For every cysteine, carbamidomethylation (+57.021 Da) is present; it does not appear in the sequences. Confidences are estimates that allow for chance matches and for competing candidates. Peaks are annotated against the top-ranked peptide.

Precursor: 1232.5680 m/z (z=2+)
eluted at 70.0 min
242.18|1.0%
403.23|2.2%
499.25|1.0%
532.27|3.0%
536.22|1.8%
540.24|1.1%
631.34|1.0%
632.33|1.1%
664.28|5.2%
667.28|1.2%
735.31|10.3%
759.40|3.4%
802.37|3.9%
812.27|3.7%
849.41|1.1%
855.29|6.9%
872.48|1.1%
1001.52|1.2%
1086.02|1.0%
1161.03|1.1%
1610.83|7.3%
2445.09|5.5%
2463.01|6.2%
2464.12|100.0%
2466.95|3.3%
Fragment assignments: 403.23 y4; 532.27 y5 +E; 631.34 y6 +V; 759.40 y7 +Q; 872.48 y8 +I; 1001.52 y9 +E; 536.22 b4; 664.28 b5 +Q; 735.31 b6 +A; 2464.12 parent
Top hit: CLDFQAPDSDSVQEIQVEAQGK (90%)
Modifications: only the fixed ones | Molecular formula: C103H162N28O40S | Monoisotopic mass: 2463.1224 Da | Share of listed intensity explained: 74% | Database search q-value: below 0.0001 | Precursor neutral mass: 2463.121 Da

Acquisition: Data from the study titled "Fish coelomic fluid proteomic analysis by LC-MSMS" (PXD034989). The enzyme used for digestion was trypsin. Which instrument? timsTOF Pro.